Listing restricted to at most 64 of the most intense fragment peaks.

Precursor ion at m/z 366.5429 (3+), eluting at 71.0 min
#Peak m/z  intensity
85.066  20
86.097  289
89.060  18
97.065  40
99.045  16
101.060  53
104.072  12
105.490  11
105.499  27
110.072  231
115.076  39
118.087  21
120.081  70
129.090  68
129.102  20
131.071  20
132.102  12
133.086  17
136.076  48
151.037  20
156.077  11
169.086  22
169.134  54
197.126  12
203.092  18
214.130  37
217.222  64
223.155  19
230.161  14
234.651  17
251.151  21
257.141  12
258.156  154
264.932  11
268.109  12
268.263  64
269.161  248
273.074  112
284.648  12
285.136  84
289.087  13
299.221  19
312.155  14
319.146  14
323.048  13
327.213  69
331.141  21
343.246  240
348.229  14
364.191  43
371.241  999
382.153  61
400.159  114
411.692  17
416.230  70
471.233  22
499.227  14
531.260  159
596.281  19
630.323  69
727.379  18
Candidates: {"RTLPVDFHI": 0.99}
Modifications: none; Elemental formula: C51H80N14O13; Monoisotopic mass: 1096.6029 Da; Cleavages seen: 7 of 8; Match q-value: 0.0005; Source protein: Lethal(3)malignant brain tumor-like protein 2 (L3MBTL2, Q969R5); Position in protein: 305-313
Marked peaks:
y1 +I 132.102
y2 +H 269.161
y3 +F 416.230
y4 +D 531.260
y5 +V 630.323
y6 +P 727.379
y6^2 364.191
b2 +RT 258.156
b3 +L 371.241
b4^2 +P 234.651
y2-H2O 251.151
a2 230.161
a3 343.246
int(FH-CO) 257.141
int(FH) 285.136
int(PVD) 312.155
int(DFH) 400.159
int(PVDFH) 596.281
imm. L/I 86.097
imm. H 110.072
imm. F 120.081

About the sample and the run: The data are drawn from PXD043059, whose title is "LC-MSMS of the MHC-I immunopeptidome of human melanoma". Biological source: Homo sapiens. Sample conditions: extract: MHC class I immunoprecipitated peptides. Take into account that no protease digestion was applied to these peptides. The instrument used was orbitrap.